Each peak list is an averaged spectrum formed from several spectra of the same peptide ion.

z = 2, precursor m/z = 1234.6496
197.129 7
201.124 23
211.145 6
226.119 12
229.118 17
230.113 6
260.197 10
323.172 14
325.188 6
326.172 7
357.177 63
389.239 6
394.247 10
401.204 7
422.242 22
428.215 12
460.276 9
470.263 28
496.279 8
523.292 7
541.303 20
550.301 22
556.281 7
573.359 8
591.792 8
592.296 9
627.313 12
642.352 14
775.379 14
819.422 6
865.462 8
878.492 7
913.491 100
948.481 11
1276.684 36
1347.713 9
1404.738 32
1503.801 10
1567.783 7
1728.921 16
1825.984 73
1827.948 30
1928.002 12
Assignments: 260.197 y_2, 389.239 y_3, 460.276 y_4, 573.359 y_5, 878.492 y_8, 1276.684 y_12, 1347.713 y_13, 1404.738 y_14, 1503.801 y_15, 865.462 y_17^2, 1928.002 y_19, 229.118 b_2, 357.177 b_3, 470.263 b_4, 541.303 b_5, 642.352 b_6, 523.292 b_5-18, 819.422 b_8-17, 948.481 b_9-17, 201.124 a_2, 226.119 internal GAP, 325.188 internal VGAP, 326.172 internal PQ(deam)V
Possible sequences:
* DIQLATPPQ(deam)VGAPATEYAALAELK (99%)
Modified residues: deamidation on Q9
Molecular formula: C111H178N26O37
Protein match: Glycine dehydrogenase (decarboxylating) (gcvP, P33195)
Location: 49-72
Taxon: Escherichia coli

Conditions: The sample under study is from Escherichia coli. Fragment ions were generated by HCD.